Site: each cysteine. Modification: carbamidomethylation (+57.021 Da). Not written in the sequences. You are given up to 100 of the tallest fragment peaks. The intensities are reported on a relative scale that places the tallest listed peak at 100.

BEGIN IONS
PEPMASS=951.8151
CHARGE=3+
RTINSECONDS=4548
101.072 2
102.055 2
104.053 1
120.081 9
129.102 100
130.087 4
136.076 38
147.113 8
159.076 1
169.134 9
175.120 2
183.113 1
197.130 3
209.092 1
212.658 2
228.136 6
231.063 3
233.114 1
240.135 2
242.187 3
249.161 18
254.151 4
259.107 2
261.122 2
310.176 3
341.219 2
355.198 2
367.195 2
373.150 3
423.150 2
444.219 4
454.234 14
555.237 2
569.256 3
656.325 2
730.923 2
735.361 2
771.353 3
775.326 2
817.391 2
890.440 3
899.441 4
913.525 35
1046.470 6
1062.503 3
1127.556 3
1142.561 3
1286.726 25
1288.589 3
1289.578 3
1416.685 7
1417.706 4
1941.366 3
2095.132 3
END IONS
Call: YLKPVGTTEADYVKEISNLYDSGYK
How sure: 0.90
PTMs: none
Formula: C130H197N29O43
Monoisotopic mass: 2852.4120 Da
Error: +4.0 ppm
Bond coverage: 8 of 24
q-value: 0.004
Protein match: ABC transporter substrate-binding protein PnrA-like domain-containing protein (HMPREF9195_00118, A0AA87THL6)
Stretches of unproven order: Y1-V13, E15-I16, S17-Y20
Ions assigned: 147.113 y1 +K | 310.176 y2 +Y | 367.195 y3 +G | 454.234 y4 +S | 569.256 y5 +D | 1046.470 y9 | 1288.589 y11 +EI | 1416.685 y12 +K | 129.102 y1-18 | 130.087 y1-17 | 249.161 a2 | 254.151 internal-PVG | 355.198 internal-PVGT | 423.150 internal-YDSG | 102.055 E immonium | 136.076 Y immonium

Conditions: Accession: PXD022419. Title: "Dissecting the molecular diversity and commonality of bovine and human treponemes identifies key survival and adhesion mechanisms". The sample: material: cell pellet. The peptides come from proteins digested with trypsin. The instrument was Q Exactive.